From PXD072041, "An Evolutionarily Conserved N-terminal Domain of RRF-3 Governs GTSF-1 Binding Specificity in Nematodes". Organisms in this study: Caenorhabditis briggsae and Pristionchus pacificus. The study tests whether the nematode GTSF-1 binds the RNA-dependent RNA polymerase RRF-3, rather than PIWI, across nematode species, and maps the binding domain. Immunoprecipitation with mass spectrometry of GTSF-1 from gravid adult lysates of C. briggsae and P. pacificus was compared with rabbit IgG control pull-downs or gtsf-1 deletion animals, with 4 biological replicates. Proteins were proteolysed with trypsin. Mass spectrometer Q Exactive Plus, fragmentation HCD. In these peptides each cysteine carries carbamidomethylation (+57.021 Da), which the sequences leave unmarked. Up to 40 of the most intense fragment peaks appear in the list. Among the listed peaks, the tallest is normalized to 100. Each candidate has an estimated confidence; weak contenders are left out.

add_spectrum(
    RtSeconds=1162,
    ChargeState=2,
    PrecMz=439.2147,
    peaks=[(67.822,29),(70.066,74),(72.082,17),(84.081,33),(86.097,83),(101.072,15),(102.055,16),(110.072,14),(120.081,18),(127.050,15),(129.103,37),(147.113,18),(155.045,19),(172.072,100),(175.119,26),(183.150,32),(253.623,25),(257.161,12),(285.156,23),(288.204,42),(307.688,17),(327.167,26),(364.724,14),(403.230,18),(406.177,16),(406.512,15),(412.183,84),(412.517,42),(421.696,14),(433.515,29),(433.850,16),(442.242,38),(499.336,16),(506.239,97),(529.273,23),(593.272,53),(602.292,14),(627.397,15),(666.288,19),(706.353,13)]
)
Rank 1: GNLSPSM[Oxidation]R
Posterior probability: 95%
Not ruled out: nothing close
Modified residues: oxidation on M7
Calculated monoisotopic mass: 876.4124 Da
Precursor error: +2.8 ppm
Bonds covered: 4 of 7
Source protein: Citrate transport protein (WBGene00114954, A0A454XVN8)
Residues: 118-125
Labelled peaks: 70.066 imm(P), 86.097 imm(L/I), 155.045 b2-NH3, 172.072 b2, 175.119 y1, 253.623 y4++, 257.161 a3, 285.156 b3, 442.242 y4-CH4SO, 506.239 y4, 529.273 y5-CH4SO, 593.272 y5, 706.353 y6